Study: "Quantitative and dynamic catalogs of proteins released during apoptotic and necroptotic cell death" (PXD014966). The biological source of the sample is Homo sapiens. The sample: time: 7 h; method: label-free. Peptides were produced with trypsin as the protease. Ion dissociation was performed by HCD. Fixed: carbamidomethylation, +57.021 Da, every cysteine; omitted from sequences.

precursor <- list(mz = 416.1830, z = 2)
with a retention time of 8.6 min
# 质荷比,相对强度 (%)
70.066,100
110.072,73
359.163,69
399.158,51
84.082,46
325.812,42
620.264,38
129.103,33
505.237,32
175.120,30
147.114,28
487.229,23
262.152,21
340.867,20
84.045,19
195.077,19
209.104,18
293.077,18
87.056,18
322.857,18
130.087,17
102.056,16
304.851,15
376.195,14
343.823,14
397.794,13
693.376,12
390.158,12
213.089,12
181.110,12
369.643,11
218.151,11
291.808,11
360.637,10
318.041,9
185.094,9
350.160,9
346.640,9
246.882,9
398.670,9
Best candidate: NPDENSR
Match probability: 99%
Runners-up: none
Modified residues: none; Chemical formula: C31H50N12O15; Calculated mass: 830.3519 Da; Precursor mass error: -0.5 ppm; Bonds covered: 6 of 6; From protein: Leukosialin (SPN, P16150); Residues: 247-253; Organism: Homo sapiens
Explained peaks: 70.066 immonium P | 84.045 immonium E-H2O | 87.056 a1 | 102.056 immonium E | 175.120 y1 | 195.077 b2-NH3 | 262.152 y2 | 350.160 y6-H2O²⁺ | 359.163 y6²⁺ | 376.195 y3 | 487.229 y4-H2O | 505.237 y4 | 620.264 y5